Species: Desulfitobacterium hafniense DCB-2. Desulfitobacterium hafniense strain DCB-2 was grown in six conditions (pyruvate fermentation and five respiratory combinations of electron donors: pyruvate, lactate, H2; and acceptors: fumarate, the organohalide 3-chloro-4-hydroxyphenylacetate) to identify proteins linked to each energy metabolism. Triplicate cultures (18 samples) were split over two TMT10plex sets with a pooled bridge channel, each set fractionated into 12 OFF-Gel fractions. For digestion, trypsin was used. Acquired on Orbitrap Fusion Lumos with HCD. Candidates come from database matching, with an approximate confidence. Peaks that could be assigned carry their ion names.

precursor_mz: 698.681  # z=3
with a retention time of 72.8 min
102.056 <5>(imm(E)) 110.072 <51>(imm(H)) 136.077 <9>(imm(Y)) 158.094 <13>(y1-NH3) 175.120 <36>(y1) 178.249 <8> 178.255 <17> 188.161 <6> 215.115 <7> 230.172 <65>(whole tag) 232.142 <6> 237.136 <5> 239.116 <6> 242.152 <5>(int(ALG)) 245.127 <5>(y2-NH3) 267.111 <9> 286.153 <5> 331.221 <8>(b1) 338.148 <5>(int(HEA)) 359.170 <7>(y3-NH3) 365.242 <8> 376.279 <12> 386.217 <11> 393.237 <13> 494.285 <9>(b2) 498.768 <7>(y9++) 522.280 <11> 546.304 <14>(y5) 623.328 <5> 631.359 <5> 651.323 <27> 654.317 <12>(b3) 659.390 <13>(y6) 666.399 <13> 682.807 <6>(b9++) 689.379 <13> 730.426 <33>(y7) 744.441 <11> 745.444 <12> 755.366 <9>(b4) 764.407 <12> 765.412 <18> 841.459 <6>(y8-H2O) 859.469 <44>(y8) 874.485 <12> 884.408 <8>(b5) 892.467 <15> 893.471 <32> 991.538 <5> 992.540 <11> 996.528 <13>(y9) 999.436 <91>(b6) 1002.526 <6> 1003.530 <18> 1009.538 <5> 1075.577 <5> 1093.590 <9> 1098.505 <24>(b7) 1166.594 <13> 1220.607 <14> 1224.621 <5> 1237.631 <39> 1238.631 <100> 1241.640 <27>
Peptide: (tmt)-TYC(cam)TEDVHEALGINSR
Reliability: almost certain, 99%
Mods: a TMT 6/10/11-plex tag on the N-terminus and carbamidomethylation on C3; Monoisotopic mass: 2093.0051 Da; Cleavages seen: 12 of 15; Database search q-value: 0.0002; Observed mass: 2093.021 Da; Order taken from the database: G12-S15
Likely co-fragmented peptide: (tmt)-YEELQVTAGR (2+), giving y2 232.142, b2 522.280, y6 631.359, b3 651.323, y7 744.441, b4 764.407, b5 892.467, b6 991.538, y9 1002.526